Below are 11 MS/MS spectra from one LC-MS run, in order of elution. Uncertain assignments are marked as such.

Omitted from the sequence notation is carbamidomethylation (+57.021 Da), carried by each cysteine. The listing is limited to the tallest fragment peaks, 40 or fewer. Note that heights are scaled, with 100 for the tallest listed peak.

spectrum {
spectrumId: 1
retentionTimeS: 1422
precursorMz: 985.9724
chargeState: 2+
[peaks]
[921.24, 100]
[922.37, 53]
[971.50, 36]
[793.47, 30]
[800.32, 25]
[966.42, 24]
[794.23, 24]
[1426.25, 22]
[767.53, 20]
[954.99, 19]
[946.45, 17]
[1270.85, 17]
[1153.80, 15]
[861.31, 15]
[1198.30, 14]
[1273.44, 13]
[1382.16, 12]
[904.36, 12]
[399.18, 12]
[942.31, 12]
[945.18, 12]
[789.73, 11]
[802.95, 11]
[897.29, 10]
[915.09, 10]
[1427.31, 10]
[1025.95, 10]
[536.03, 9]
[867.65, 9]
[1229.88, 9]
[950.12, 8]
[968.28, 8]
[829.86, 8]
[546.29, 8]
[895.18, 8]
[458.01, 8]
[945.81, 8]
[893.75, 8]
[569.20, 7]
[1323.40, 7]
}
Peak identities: y16 2+ = 793.47; y8 = 800.32; b16 = 1426.25; y12 = 1273.44; y19 2+ = 915.09; b16 isotope = 1427.31
Interpretation: AAAGDGPSASEKEPSAPATEK (confidence 0.90)

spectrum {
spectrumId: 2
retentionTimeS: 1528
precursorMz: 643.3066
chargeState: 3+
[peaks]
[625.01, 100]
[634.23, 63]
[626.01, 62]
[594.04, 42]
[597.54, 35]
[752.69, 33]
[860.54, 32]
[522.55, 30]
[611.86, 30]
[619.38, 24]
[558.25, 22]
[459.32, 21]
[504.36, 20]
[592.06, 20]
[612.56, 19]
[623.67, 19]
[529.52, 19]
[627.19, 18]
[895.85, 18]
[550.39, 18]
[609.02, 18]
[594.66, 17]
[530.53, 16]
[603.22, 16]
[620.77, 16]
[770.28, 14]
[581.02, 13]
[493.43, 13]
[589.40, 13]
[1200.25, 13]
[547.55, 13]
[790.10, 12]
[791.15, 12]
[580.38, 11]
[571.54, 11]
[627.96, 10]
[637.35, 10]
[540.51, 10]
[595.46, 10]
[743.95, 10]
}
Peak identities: y13 2+ = 752.69; y15 2+ = 860.54; y9 2+ = 522.55; y16 2+ = 895.85; precursor-H2O 3+ = 637.35; y13-H2O 2+ = 743.95
Interpretation: HASKPSFEPAFHQDSSR (confidence 0.90)

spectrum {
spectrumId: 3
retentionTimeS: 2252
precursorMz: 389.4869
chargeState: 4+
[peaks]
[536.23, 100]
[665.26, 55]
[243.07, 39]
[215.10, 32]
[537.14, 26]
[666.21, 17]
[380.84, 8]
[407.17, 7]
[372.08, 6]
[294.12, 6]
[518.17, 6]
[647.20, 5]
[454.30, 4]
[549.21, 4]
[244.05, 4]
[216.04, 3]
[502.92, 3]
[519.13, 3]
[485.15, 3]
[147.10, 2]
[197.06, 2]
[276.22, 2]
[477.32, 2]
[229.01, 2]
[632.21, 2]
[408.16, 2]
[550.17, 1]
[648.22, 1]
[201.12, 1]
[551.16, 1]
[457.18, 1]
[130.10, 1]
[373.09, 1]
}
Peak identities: y9 2+ = 502.92; y1 = 147.10; b5 2+ = 276.22
Interpretation: KVEPPPPPKVPEIK (confidence 0.90)

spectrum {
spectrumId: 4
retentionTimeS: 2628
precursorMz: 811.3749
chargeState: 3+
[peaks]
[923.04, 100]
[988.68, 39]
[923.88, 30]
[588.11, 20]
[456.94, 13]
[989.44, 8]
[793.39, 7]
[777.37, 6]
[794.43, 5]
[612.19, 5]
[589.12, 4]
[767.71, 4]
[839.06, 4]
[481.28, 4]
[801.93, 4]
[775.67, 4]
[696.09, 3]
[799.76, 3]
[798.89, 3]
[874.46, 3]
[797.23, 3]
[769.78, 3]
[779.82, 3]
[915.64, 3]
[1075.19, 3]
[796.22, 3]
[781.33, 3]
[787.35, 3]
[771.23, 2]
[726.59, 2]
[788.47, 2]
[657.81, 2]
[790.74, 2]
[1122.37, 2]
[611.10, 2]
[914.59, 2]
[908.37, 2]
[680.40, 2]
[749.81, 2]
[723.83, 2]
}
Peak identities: y19 2+ = 923.04; y20 2+ = 988.68; b5 = 588.11; b4 = 456.94; b5 isotope = 589.12; y18 2+ = 874.46
Interpretation: [Gln->pyro-Glu]-QCGQMPATATTAAAQPPTAHGPER (confidence 0.90)

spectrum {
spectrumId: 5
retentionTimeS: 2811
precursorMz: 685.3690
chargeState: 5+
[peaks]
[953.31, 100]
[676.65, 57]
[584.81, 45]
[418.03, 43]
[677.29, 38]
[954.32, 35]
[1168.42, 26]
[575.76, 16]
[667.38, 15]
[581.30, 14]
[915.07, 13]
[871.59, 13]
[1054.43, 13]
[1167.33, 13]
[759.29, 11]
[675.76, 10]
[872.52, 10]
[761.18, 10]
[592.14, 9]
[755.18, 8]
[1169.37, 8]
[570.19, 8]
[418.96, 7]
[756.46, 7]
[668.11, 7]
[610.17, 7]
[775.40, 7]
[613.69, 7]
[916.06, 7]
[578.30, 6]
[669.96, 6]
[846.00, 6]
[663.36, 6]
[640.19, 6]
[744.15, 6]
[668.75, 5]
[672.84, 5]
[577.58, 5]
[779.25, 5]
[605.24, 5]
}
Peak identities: y16 3+ = 581.30; y17 2+ = 915.07; y16 2+ = 871.59; b6 = 759.29; y19 3+ or b19 3+ = 675.76; y13 2+ = 744.15
Interpretation: LRYPTQPDKPTTPVSPSASRPSLYTGSHLLR (confidence 0.60)

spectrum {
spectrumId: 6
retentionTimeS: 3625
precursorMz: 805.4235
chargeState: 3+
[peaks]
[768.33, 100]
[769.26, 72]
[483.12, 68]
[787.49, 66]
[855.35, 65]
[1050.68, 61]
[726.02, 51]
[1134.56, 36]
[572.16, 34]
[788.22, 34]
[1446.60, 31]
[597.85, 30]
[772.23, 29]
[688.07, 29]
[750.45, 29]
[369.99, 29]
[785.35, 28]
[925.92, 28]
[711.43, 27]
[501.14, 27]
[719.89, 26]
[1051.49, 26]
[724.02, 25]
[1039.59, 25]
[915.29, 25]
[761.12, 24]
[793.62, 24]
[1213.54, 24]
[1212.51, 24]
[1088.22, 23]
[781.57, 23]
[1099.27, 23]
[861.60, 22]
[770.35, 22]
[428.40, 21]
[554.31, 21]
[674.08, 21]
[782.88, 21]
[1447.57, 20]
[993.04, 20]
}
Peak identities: y7 = 768.33; b4-NH3 = 483.12; y8 = 855.35; b18 2+ = 1050.68; y19 3+ = 726.02; b20 2+ = 1134.56; y5 = 572.16; b12 = 1446.60; b10-H2O 2+ = 597.85; y14 2+ = 750.45; b12 2+ = 724.02; y10 or y18 2+ = 1039.59; b7 = 915.29; b10 = 1212.51; y19 2+ = 1088.22; b19 2+ or b9 = 1099.27; y8 2+ = 428.40; y5-H2O = 554.31; b12 isotope = 1447.57
Interpretation: [Gln->pyro-Glu]-QQPYQMRPSLYALSPVKEPAK (confidence 0.99)

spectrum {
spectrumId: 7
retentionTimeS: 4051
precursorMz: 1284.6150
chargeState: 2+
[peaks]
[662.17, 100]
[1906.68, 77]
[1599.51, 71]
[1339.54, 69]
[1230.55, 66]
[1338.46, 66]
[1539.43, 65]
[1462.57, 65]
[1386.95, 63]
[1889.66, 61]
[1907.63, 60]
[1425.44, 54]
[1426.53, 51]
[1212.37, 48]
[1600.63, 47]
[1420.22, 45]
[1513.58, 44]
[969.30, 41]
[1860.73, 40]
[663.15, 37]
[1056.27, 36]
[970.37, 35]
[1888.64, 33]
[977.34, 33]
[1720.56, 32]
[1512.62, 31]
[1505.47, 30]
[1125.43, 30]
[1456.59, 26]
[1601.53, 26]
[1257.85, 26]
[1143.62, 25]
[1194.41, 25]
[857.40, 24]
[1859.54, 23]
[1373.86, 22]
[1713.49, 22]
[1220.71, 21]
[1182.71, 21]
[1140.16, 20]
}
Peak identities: y5 = 662.17; b17 = 1906.68; y14 = 1599.51; y11 isotope = 1339.54; b11 = 1230.55; y11 = 1338.46; b17 isotope = 1907.63; y12 = 1425.44; y12 isotope = 1426.53; b11-H2O = 1212.37; y14 isotope = 1600.63; b8 = 969.30; y5 isotope = 663.15; b9 = 1056.27; y8 = 977.34; b15 = 1720.56; y13 = 1512.62; b10-H2O = 1125.43; y16 = 1859.54; y9 = 1140.16
Interpretation: LSHIEEFISSSPTYESVPDFQR (confidence 0.90)

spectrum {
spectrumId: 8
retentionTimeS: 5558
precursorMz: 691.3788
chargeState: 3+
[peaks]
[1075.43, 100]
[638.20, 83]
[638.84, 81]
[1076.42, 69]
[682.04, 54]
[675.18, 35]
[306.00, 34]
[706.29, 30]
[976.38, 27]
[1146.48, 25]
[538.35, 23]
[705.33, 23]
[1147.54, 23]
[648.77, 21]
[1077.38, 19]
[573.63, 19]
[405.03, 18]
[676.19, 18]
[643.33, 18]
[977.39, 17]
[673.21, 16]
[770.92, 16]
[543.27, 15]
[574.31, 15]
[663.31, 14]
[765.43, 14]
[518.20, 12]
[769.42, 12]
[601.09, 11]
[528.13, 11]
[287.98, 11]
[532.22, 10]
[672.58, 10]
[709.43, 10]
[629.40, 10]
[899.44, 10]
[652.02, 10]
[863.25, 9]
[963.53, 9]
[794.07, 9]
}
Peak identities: b12-H2O 2+ = 643.33; y5 or b5-NH3 = 543.27; b14 2+ = 765.43; y7 = 769.42; a5 = 532.22; b18 2+ = 963.53; b15 2+ = 794.07
Interpretation: LNDCGCLAGQTILLGILLK (confidence 0.60); else ISLHNHLESHKLTSKAEK (confidence 0.05)
Another sequence also explains some of the peaks.

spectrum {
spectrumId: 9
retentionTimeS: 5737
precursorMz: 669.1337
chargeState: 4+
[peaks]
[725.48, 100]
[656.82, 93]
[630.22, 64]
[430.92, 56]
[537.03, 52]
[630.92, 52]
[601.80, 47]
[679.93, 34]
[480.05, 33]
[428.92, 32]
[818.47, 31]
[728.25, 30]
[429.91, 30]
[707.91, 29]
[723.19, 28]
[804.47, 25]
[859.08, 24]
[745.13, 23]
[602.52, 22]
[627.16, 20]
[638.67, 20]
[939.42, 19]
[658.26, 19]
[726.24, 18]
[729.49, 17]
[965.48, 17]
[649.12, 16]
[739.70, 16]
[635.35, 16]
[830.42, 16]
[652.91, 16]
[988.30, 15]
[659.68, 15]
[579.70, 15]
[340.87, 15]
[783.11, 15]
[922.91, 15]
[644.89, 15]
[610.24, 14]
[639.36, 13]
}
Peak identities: y11 2+ = 630.22; y12 2+ = 679.93; y8 2+ = 480.05; y14 2+ = 818.47; b12 2+ = 707.91; b11 2+ = 658.26; y17 3+ = 659.68
Interpretation: ELLLQTNLINYVTSIRPNIFVGR (confidence 0.90)

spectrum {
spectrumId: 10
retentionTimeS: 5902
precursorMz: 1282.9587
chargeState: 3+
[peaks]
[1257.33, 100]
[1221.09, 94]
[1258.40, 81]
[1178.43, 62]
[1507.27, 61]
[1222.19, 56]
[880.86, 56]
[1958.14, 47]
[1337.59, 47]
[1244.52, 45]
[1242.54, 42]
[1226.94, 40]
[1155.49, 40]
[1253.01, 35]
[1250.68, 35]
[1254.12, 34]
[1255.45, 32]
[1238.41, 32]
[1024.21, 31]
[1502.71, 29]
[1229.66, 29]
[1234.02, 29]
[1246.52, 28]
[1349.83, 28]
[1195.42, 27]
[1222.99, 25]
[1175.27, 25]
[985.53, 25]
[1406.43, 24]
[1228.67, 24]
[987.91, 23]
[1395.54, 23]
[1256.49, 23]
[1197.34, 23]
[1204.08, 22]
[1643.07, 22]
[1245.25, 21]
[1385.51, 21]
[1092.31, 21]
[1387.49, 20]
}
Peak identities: y17 2+ or b17 2+ = 880.86; b24 2+ = 1242.54; b15 = 1502.71; b19 2+ = 987.91; y26 2+ = 1385.51; y10 or b21 2+ = 1092.31
Interpretation: ASATGMIIMDSVEVPEENVLPNVSSLAGPFGCLNTAR (confidence 0.60)

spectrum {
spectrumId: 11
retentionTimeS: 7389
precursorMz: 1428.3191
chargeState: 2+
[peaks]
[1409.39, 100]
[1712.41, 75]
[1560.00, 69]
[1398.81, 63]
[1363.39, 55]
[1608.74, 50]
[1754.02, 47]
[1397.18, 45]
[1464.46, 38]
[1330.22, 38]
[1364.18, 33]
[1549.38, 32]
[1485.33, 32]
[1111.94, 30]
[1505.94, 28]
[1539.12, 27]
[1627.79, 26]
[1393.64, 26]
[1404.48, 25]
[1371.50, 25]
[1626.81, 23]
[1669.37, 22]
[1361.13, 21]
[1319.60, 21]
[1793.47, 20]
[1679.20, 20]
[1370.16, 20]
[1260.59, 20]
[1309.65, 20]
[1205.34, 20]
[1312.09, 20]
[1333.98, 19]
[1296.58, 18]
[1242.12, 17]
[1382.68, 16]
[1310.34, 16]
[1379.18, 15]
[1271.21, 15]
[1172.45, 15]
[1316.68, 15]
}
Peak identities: b13 = 1560.00; y21 2+ or b10 = 1205.34; y12 = 1296.58
Interpretation: ALDFTQWLMVLKISLPVIGLDELLK (confidence 0.60)

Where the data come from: The protease here was trypsin. The peptide ions were fragmented by CID. Expect fragment mass errors of up to 0.5 m/z.